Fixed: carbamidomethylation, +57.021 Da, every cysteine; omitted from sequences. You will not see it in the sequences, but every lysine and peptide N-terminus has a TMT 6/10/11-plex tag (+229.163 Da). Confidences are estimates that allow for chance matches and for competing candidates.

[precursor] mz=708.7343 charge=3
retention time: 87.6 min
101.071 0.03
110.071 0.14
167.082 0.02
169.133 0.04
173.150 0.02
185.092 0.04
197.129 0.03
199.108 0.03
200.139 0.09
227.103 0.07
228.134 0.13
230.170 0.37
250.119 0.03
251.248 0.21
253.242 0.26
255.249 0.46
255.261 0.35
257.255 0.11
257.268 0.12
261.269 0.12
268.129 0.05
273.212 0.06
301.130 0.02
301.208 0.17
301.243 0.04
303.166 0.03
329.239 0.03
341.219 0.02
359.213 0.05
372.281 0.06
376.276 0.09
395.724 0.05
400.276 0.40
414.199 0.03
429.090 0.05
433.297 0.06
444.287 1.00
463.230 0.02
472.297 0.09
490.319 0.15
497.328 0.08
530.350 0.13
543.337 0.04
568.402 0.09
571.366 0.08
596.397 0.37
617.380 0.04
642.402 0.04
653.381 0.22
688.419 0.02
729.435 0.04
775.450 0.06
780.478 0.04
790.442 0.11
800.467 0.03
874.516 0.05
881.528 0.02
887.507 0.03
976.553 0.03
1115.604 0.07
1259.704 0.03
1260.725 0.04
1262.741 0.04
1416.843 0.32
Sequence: AVPVPSTQPEVHYNK
Posterior probability: 0.99
Calculated monoisotopic mass: 2123.1781 Da; Precursor error: +1.4 ppm; Cleavages seen: 11 of 14; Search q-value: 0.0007; Protein: aldehyde dehydrogenase (NAD(+)) (A0A3Q2D3U8); Protein positions: 24-38; Peptide ends: one end was not made by the enzyme
Fragment ions:
* 376.276 = y1
* 490.319 = y2
* 653.381 = y3
* 790.442 = y4
* 395.724 = y4²⁺
* 1115.604 = y7
* 301.208 = b1
* 400.276 = b2
* 497.328 = b3
* 596.397 = b4
* 780.478 = b6
* 881.528 = b7
* 273.212 = a1
* 372.281 = a2
* 568.402 = a4
* 414.199 = internal PSTQ
* 463.230 = internal PEVH
* 101.071 = Q immonium
* 110.071 = H immonium
* 230.170 = cleaved tag

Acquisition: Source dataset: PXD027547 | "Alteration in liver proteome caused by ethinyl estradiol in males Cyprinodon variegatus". The sample material stems from Cyprinodon variegatus. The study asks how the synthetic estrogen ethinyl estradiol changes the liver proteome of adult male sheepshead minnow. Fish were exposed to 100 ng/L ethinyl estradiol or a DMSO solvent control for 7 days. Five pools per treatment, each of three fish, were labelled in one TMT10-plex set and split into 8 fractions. Liver proteins extracted in urea/thiourea/CHAPS by sonication, acetone precipitated, trypsin digested, TMT10-plex labelled, pooled, high-pH reversed-phase fractionated into 8 fractions; nanoLC (EASY-nLC) ESI-MS/MS on LTQ Orbitrap Elite. Sample details: run type: fraction series; material: liver; sex: male; TMT mix: 5 ethinyl estradiol 100 ng/L pools and 5 solvent control (DMSO) pools; time: 7 days exposure. Enzyme used for proteolysis: trypsin. Acquired on LTQ Orbitrap Elite.